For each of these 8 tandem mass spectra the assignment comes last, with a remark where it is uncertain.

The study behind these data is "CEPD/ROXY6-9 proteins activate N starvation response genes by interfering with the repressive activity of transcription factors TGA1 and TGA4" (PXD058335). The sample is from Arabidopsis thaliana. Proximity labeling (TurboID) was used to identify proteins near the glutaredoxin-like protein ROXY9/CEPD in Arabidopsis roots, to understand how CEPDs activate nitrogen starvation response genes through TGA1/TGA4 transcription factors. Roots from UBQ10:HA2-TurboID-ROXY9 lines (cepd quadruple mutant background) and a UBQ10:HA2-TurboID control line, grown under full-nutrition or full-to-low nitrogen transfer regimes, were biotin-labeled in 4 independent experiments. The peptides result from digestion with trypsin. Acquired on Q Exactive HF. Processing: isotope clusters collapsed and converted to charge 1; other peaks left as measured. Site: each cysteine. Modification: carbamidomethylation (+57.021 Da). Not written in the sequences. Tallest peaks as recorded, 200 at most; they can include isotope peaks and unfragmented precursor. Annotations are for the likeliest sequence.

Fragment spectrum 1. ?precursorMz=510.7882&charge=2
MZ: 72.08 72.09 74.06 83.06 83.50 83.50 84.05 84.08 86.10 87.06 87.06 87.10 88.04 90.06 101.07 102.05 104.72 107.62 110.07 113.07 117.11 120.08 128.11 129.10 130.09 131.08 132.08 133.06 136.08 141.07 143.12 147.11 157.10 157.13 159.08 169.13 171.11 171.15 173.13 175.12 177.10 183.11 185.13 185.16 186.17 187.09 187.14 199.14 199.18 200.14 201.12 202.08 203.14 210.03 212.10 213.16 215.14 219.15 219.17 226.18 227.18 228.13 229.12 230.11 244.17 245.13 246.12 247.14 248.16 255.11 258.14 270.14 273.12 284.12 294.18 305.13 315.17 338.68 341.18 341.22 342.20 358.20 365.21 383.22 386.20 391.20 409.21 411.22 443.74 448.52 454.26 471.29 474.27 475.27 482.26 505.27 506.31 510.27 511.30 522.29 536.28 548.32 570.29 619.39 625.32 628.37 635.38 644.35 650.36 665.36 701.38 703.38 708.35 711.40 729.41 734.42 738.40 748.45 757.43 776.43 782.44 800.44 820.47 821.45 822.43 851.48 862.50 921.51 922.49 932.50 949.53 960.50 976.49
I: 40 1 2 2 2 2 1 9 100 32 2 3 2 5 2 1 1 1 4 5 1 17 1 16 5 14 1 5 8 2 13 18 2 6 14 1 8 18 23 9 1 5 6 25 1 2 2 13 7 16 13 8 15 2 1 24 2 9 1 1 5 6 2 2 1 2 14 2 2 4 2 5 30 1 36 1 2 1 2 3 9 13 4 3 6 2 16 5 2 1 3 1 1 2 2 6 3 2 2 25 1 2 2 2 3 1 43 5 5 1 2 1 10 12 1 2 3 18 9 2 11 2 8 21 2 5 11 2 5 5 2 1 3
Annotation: 84.08 immonium K-17 | 86.10 immonium L/I | 87.06 immonium N | 87.10 immonium L/I 13C | 88.04 immonium D | 120.08 immonium F | 129.10 y1-18 | 130.09 y1-17 | 131.08 a2 | 141.07 b2-18 | 147.11 y1 | 159.08 b2 | 245.13 a3 | 255.11 b3-18 | 273.12 b3 | 294.18 y2 | 315.17 int SNI | 341.22 int NIL | 342.20 int LID | 386.20 b4 | 391.20 y3-18 | 409.21 y3 | 475.27 y8^2 | 482.26 b5-17 | 522.29 y4 | 635.38 y5 | 862.50 y7 | 932.50 y8-17 | 949.53 y8
Assignment: ASNILIDFK 99%

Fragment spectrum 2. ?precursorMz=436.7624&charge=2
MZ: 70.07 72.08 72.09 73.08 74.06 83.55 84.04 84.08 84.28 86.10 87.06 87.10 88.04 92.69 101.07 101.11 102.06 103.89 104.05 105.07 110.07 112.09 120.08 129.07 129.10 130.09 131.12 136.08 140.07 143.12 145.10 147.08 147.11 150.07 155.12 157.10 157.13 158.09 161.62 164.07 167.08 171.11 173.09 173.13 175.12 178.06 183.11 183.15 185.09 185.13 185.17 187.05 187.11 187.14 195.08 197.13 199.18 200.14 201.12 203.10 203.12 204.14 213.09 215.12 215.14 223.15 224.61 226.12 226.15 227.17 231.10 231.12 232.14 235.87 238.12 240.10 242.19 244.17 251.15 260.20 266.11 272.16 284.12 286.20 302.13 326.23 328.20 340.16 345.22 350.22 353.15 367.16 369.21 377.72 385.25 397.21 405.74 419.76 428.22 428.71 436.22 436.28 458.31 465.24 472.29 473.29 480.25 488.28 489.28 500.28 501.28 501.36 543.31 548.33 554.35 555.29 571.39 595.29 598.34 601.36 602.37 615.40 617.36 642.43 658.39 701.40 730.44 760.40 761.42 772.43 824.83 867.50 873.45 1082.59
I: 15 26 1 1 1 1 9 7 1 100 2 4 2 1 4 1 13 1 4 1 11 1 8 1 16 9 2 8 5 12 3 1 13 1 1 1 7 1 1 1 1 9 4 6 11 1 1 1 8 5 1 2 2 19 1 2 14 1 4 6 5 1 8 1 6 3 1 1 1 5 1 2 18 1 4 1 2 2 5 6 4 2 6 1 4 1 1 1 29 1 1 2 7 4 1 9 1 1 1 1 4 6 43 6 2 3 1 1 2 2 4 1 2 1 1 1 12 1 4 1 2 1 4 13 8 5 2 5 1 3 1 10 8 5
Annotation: 74.06 immonium T | 84.04 immonium E-18 | 86.10 immonium L/I | 87.10 immonium L/I 13C | 102.06 a1 | 112.09 immonium R-17 | 143.12 int LG-28 | 145.10 int TA-28 | 157.13 int AL-28 | 158.09 y1-17 | 171.11 int LG | 173.09 int TA | 175.12 y1 | 185.13 int AL | 199.18 int LL-28 | 203.10 a2 | 213.09 b2-18 | 215.12 y2-17 | 227.17 int LL | 231.10 b2 | 232.14 y2 | 284.12 b3-18 | 286.20 y5^2 | 302.13 b3 | 328.20 y3-17 | 345.22 y3 | 397.21 b4-18 | 458.31 y4 | 571.39 y5 | 642.43 y6
Assignment: ETALLLGR 99%

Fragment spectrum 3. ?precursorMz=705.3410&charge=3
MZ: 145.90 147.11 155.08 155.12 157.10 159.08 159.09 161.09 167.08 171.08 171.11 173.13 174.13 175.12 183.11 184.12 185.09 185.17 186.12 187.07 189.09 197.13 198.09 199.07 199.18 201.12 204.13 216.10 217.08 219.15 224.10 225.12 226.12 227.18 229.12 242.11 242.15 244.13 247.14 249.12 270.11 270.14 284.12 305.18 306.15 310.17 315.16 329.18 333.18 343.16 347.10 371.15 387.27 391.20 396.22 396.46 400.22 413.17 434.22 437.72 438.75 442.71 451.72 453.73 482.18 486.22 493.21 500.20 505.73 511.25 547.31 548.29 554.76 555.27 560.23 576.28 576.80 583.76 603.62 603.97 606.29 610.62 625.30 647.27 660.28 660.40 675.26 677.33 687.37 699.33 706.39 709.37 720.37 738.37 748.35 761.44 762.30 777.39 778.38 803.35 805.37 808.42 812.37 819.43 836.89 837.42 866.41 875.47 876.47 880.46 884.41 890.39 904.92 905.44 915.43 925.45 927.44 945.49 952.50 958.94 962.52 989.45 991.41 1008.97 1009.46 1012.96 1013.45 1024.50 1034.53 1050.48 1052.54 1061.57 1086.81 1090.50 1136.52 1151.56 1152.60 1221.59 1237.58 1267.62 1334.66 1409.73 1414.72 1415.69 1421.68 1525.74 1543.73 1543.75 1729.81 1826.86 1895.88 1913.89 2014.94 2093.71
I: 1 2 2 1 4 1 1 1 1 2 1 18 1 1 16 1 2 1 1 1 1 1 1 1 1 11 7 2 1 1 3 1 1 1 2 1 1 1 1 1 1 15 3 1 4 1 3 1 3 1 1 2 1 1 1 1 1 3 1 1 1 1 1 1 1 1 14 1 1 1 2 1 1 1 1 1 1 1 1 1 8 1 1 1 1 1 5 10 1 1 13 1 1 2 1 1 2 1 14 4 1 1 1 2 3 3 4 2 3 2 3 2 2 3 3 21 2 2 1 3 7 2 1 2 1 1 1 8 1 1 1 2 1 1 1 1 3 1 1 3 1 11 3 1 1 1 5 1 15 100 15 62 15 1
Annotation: 147.11 y1 | 155.08 int PG | 157.10 int SP-28 | 159.08 int GE-28 | 161.09 int TS-28 | 167.08 int SP-18 | 171.08 int TS-18 | 173.13 a2 | 174.13 a2 13C | 183.11 b2-18 | 184.12 b2-18 13C | 185.09 int SP | 186.12 y2-18 | 187.07 int GE | 189.09 int TS | 201.12 b2 | 204.13 y2 | 219.15 int VF-28 | 224.10 int SPG-18 | 242.11 int SPG | 244.13 int DK | 247.14 int VF | 249.12 int FT | 270.14 b3-18 | 284.12 int PGE | 315.16 y3-18 | 333.18 y3 | 343.16 int TSPG | 347.10 int CEG | 371.15 int SPGE | 391.20 int FDK | 413.17 int PGEE | 493.21 y4 | 560.23 int PGEEF | 606.29 y5 | 675.26 int PGEEFD | 677.33 y6 | 778.38 y7 | 836.89 y14^2 | 925.45 y8 | 1024.50 y9 | 1090.50 b10 | 1152.60 y10 | 1267.62 y11 | 1525.74 y13-18 | 1543.73 y13 | 1729.81 y15 | 1826.86 y16 | 1895.88 y17-18 | 1913.89 y17 | 2014.94 y18
Assignment: VTSPGEEFDKVFTAICEGK 99%

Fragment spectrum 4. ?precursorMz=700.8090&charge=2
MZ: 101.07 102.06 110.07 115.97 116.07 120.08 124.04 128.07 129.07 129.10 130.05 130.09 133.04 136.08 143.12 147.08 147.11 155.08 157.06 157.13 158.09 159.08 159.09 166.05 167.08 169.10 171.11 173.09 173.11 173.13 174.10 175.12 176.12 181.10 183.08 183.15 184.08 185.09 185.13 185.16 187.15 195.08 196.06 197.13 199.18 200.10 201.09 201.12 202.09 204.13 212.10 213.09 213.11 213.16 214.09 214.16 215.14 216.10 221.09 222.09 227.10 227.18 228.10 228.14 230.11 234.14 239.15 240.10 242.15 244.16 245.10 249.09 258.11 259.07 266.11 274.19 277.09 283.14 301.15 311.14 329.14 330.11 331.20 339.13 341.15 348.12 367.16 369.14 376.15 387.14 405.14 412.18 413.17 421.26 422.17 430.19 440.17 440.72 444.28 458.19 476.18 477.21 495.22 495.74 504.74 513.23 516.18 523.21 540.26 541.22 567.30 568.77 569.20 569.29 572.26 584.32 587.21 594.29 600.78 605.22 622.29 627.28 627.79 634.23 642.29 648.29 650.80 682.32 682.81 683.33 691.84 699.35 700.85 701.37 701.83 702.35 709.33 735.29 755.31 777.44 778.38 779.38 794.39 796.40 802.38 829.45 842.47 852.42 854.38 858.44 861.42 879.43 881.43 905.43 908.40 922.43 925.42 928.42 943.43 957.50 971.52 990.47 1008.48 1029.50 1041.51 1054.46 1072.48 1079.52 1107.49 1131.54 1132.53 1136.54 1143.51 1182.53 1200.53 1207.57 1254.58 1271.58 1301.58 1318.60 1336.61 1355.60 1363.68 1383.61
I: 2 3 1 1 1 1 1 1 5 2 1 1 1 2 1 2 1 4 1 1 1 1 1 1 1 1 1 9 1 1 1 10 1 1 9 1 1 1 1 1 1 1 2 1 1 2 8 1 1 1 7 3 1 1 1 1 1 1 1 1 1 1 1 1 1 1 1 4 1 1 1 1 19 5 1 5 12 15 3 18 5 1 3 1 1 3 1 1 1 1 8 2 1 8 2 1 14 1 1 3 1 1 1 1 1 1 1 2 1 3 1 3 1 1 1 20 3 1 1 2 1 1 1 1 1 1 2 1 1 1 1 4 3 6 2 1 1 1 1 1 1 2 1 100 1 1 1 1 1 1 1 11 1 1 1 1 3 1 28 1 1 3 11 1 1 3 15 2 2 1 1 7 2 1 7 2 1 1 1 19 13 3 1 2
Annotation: 101.07 int AG-28 | 102.06 a1 | 120.08 immonium F | 129.07 int AG | 136.08 immonium Y | 158.09 y1-17 | 173.09 a2 | 174.10 a2 13C | 175.12 y1 | 176.12 y1 13C | 183.08 b2-18 | 184.08 b2-18 13C | 185.09 int PD-28 | 200.10 int AGA | 201.09 b2 | 202.09 b2 13C | 213.09 int PD | 214.09 int PD 13C | 230.11 a3 | 240.10 b3-18 | 245.10 int M[Oxidation]P | 249.09 int EM[Oxidation]-28 | 258.11 b3 | 259.07 int EM[Oxidation]-18 | 274.19 y2 | 277.09 int EM[Oxidation] | 301.15 a4 | 311.14 b4-18 | 329.14 b4 | 348.12 int AEM[Oxidation] | 376.15 int PDY | 405.14 int GAEM[Oxidation] | 421.26 y3 | 430.19 a5 | 440.17 b5-18 | 458.19 b5 | 540.26 y9-64^2 | 541.22 b6-64 | 567.30 y4-17 | 572.26 y9^2 | 584.32 y4 | 587.21 b6-18 | 605.22 b6 | 622.29 int PDYFV | 627.28 y11-18^2 | 682.32 y5-17 | 778.38 y6-18 | 779.38 y6-17 | 796.40 y6 | 879.43 y7-64 | 925.42 y7-18 | 943.43 y7 | 1008.48 y8-64 | 1054.46 y8-18 | 1072.48 y8 | 1079.52 y9-64 | 1136.54 y10-64 | 1143.51 y9 | 1182.53 y10-18 | 1200.53 y10 | 1207.57 y11-64 | 1271.58 y11
Assignment: EAGAEM[Oxidation]PDYFVR 99%

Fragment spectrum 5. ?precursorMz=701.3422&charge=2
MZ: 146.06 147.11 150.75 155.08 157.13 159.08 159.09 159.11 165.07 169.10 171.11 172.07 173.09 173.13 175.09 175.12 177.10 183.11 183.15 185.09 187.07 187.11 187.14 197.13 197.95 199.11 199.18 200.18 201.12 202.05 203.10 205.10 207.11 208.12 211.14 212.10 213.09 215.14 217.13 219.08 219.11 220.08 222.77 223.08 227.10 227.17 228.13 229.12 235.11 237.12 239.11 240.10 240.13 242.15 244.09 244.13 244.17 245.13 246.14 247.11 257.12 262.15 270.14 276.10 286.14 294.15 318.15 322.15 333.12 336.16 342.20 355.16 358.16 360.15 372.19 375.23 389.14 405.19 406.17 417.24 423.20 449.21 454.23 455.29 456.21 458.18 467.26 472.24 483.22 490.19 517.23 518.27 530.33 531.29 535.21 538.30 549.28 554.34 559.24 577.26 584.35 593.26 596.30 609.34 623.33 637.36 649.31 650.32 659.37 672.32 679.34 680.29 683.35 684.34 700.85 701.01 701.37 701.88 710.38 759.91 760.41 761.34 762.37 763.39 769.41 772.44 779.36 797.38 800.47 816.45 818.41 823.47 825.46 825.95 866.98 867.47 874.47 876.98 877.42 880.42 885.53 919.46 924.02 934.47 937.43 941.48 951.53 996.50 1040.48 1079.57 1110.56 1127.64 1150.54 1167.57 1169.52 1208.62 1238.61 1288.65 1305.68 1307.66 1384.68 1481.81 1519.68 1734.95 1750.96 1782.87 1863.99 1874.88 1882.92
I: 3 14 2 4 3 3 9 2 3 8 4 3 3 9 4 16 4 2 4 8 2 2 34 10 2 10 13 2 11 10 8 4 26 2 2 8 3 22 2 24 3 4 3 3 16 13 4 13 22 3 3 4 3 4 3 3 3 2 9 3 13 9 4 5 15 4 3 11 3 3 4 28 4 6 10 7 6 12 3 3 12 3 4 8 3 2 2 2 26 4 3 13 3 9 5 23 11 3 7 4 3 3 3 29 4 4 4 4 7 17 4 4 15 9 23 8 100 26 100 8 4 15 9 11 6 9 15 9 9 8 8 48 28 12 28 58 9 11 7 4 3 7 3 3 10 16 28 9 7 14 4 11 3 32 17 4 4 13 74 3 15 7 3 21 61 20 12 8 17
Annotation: 147.11 y1 | 207.11 a2 | 208.12 a2 13C | 235.11 b2 | 389.14 b4-17 | 406.17 b4 | 535.21 b5 | 623.33 y5 | 761.34 b7-18 | 867.47 y7 | 996.50 y8 | 1110.56 y9 | 1150.54 y10-17 | 1167.57 y10 | 1238.61 y11
Assignment: YAGNEPFSEFLK 90%

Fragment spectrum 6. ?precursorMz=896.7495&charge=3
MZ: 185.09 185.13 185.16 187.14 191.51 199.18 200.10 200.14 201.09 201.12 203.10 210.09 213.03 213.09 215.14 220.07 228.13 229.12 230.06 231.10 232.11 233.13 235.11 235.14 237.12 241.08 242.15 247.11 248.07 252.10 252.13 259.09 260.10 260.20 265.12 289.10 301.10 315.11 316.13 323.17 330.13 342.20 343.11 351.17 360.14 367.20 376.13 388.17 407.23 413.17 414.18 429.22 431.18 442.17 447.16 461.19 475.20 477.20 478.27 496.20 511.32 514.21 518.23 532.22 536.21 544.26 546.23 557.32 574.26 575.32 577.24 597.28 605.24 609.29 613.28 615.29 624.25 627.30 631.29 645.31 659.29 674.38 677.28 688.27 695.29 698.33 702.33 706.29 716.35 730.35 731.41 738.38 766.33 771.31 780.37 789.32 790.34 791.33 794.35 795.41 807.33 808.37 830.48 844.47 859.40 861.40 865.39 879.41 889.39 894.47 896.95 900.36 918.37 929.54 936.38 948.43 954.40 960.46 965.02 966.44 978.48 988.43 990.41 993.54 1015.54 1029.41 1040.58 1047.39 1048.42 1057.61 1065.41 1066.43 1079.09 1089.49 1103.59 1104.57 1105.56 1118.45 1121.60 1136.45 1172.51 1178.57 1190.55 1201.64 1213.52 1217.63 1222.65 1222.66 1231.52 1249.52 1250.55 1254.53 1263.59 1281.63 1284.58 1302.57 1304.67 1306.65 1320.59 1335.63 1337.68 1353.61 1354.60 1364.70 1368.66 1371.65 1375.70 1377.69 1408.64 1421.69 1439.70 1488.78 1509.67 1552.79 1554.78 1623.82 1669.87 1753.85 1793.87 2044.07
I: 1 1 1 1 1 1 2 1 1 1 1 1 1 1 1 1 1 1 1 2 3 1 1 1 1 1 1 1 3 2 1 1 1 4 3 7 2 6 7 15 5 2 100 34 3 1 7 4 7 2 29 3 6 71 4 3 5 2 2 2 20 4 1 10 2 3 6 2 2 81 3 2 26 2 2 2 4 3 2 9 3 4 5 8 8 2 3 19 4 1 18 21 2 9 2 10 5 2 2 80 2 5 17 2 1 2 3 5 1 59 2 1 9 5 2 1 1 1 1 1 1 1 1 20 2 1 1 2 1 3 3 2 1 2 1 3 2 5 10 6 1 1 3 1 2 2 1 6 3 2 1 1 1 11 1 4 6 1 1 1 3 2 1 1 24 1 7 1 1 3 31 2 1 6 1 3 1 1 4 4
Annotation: 185.09 int TT-18 | 185.13 int AI | 200.14 int QV-28 | 201.09 int EA | 203.10 int TT | 213.09 int TE-18 | 220.07 int SC-28 | 228.13 int QV | 230.06 int SC-18 | 231.10 int TE | 232.11 int CV-28 | 241.08 int EE-18 | 248.07 int SC | 259.09 int EE | 260.10 int CV | 260.20 y2 | 289.10 int CQ | 315.11 a3 | 316.13 int PAM[Oxidation] | 330.13 int EEA | 343.11 b3 | 360.14 int TEE | 376.13 int SCQ | 388.17 int CQV | 407.23 y3 | 414.18 a4 | 429.22 int PAM[Oxidation]I | 431.18 int TEEA | 442.17 b4 | 461.19 int TTEE | 475.20 int SCQV | 478.27 y4 | 511.32 y5-64 | 575.32 y5 | 605.24 b5 | 674.38 y6-64 | 688.27 b6-18 | 706.29 b6 | 731.41 y7-64 | 738.38 y6 | 789.32 b7-18 | 795.41 y7 | 807.33 b7 | 830.48 y8-64 | 894.47 y8 | 918.37 b8-18 | 929.54 y9-64 | 993.54 y9 | 1065.41 b9 | 1104.57 y10-17 | 1118.45 b10-18 | 1121.60 y10 | 1136.45 b10 | 1217.63 y11-64 | 1231.52 b11-18 | 1281.63 y11 | 1302.57 b12-18 | 1304.67 y12-64 | 1320.59 b12 | 1368.66 y12 | 1375.70 y13-64 | 1421.69 y13-18 | 1439.70 y13 | 1488.78 y14-64 | 1552.79 y14 | 1623.82 y15
Assignment: [Gln->pyro-Glu]-QACVYTTEEAIASCQVVGYPAM[Oxidation]IK 99%

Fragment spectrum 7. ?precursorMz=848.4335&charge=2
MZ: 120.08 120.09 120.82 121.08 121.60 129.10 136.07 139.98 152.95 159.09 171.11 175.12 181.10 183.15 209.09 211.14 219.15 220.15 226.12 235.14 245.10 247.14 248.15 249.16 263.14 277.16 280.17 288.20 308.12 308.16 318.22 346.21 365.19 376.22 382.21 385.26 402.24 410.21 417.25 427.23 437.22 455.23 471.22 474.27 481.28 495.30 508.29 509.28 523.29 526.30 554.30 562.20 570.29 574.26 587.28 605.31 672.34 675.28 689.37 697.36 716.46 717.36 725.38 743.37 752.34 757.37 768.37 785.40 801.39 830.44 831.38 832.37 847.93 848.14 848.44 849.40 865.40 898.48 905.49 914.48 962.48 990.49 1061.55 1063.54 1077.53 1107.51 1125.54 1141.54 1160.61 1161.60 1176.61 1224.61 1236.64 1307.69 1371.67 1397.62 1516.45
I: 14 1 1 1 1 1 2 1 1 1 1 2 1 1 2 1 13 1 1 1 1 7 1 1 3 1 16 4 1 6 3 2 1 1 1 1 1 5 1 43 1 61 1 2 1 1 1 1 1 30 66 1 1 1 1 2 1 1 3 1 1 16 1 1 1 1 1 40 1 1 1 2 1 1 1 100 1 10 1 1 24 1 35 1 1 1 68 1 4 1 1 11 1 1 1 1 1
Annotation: 120.08 immonium F | 121.08 immonium F 13C | 136.07 immonium Y | 175.12 y1 | 183.15 int IP-28 | 209.09 b2-17 | 211.14 int IP | 219.15 int VF-28 | 220.15 int VF-28 13C | 226.12 b2 | 235.14 int VY-28 | 245.10 int PM[Oxidation] | 247.14 int VF | 248.15 int VF 13C | 249.16 int YI-28 | 263.14 int VY | 277.16 int YI | 288.20 y2 | 308.16 b3-17 | 346.21 int VFV | 376.22 int VYI | 410.21 int FVY | 417.25 y3 | 455.23 b4-17 | 474.27 y4 | 509.28 int VFVY | 523.29 int FVYI | 554.30 b5-17 | 562.20 int PM[Oxidation]MGE | 605.31 y5 | 675.28 int PM[Oxidation]MGEL | 717.36 b6-17 | 752.34 y6 | 785.40 y7-64 | 830.44 b7-17 | 831.38 y7-18 | 832.37 y7-17 | 898.48 y8-64 | 962.48 y8 | 1061.55 y9-64 | 1125.54 y9 | 1160.61 y10-64 | 1224.61 y10 | 1307.69 y11-64 | 1371.67 y11
Assignment: QPVFVYIPM[Oxidation]MGELR 70% / QPVFVYIPMM[Oxidation]GELR 30%
The site of the modification is ambiguous.

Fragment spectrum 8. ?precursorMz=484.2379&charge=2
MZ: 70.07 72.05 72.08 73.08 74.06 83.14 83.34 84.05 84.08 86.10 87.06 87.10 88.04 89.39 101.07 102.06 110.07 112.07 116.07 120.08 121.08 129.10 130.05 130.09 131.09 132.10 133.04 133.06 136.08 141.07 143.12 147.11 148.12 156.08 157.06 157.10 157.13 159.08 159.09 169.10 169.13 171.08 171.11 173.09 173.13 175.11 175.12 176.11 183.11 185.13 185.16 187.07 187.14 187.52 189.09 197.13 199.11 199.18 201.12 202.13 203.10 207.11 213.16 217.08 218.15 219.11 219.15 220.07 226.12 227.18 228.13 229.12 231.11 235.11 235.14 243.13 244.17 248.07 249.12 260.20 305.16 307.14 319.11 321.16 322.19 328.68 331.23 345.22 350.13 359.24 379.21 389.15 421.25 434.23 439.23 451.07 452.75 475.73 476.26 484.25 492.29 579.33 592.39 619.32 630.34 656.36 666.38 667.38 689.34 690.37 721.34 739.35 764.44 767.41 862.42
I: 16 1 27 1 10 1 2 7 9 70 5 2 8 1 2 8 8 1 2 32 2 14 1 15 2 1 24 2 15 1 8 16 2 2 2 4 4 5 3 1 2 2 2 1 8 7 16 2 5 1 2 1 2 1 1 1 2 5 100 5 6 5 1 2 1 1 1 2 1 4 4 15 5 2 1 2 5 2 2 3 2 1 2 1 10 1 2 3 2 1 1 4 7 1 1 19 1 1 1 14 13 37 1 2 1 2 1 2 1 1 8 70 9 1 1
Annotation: 72.08 immonium V | 73.08 immonium V 13C | 86.10 immonium L/I | 87.10 immonium L/I 13C | 88.04 a1 | 120.08 immonium F | 121.08 immonium F 13C | 133.04 immonium C(cam) | 141.07 int SA-18 | 143.12 int AV-28 | 159.08 int SA | 171.11 int AV | 175.12 y1 | 201.12 a2 | 202.13 a2 13C | 220.07 int CS-28 | 229.12 b2 | 248.07 int CS | 305.16 y2-17 | 319.11 int CSA | 322.19 y2 | 389.15 b3 | 421.25 y3 | 475.73 prec-17^2 | 492.29 y4 | 579.33 y5 | 721.34 y6-18 | 739.35 y6
Assignment: DICSAVFR 99%